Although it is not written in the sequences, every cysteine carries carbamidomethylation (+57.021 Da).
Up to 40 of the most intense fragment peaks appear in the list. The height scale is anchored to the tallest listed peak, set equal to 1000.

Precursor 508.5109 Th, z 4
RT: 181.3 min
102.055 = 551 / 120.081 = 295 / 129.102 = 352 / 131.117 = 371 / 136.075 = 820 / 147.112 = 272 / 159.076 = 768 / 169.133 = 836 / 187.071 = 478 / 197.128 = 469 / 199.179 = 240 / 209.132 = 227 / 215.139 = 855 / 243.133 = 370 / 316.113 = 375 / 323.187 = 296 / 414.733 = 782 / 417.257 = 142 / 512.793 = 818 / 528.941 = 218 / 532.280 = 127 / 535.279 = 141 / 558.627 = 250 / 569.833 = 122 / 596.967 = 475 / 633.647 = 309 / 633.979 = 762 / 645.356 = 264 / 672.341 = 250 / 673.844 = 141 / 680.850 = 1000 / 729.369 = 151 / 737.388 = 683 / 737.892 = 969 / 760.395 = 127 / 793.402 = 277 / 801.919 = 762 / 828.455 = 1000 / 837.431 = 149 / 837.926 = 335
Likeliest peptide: LQ[Deamidated]DAEIARLMEDLDRNK - 98%
Mods: deamidation on Q2 | Backbone bonds with an ion: 10 of 16 | Source protein: Protein S100-A6 (S100A6, P06703) | Protein positions: 48-64 | Taxon: Homo sapiens
What each peak is: 102.055 [immonium E], 129.102 [y1-H2O], 147.112 [y1], 209.132 [y3(2+)], 215.139 [a2], 243.133 [b2], 316.113 [int(Q[Deamidated]DA)], 323.187 [y5(2+)], 417.257 [y3], 532.280 [y4], 558.627 [y14(3+)], 596.967 [y15(3+)], 645.356 [y5], 672.341 [y11-NH3(2+)], 680.850 [y11(2+)], 737.388 [y12(2+)], 737.892 [y12(2+) isotope], 760.395 [y6], 793.402 [y13-NH3(2+)], 801.919 [y13(2+)], 837.431 [y14(2+)]

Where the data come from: Sample source (organism): Homo sapiens. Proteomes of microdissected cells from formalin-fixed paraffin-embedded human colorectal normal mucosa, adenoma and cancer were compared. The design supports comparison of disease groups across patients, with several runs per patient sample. Recorded for this sample: material: colorectal tissue, microdissected cells (FFPE); clinical group: normal mucosa. Enzymatic digestion was performed using trypsin. The fragments were produced by HCD.